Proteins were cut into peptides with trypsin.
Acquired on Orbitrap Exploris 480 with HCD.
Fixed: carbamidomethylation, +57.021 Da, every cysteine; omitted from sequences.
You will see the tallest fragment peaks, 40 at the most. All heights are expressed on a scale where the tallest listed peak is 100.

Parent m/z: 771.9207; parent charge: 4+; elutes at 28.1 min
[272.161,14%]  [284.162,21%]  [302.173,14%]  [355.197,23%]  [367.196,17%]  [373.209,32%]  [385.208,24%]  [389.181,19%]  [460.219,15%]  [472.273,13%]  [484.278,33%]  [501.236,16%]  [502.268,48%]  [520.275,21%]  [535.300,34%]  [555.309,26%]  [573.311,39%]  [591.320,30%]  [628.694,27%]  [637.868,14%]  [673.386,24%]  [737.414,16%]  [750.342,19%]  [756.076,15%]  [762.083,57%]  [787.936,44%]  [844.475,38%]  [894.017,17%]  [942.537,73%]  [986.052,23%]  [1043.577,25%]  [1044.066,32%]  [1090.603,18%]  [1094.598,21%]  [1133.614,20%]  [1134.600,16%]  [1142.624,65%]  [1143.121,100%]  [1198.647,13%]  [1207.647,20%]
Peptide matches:
* SITTVAVEPTDSPVITQALAGQEIKPGPHK - probable, 90%
PTMs: none; Molecular formula: C136H226N36O45; Precursor error: +1.1 ppm; Bond coverage: 13 of 29; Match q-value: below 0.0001; Order taken from the database: S1-T3, T4-E8, P9-T10, L19-A20, G21-K25, P26-K30
Labelled peaks: y5 (535.300), y10 (1090.603), y12(2+) (637.868), y13(2+) (673.386), y14(2+) (737.414), y15(2+) (787.936), y16(2+) (844.475), y17(2+) (894.017), y18(2+) (942.537), y18(3+) (628.694), y19(2+) (986.052), y20(2+) (1043.577), y22(2+) (1142.624), y22(3+) (762.083), b3 (302.173), y22-H2O(2+) (1133.614), y23-NH3(2+) (1198.647), b3-H2O (284.162), b4-H2O (385.208), b5-H2O (484.278), b6-H2O (555.309), int TVA (272.161), int TTVA (373.209), y22(2+)+i (1143.121)